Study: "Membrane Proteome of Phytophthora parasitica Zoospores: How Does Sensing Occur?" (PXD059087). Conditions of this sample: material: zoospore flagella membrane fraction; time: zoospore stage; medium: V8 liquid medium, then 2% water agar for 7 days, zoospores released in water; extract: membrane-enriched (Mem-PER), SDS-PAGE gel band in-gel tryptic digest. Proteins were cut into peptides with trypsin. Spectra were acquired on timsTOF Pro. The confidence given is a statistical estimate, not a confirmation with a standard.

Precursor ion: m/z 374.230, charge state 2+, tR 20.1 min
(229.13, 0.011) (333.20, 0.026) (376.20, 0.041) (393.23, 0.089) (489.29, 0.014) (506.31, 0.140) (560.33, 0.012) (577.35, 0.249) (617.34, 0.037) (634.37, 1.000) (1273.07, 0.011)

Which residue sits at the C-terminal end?
Arginine, R.

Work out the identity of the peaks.
393.23 y3 +FAR, 506.31 y4 +L, 577.35 y5 +A, 634.37 y6 +G, 229.13 y2-NH3, 376.20 y3-NH3, 489.29 y4-NH3, 560.33 y5-NH3, 617.34 y6-NH3

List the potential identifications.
{"IGALFAR": 0.98}

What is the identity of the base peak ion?
Ion y6 is the peak at m/z 634.37: the last 6 residues (GALFAR), charge 1+.

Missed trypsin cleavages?
Missed cleavages: none.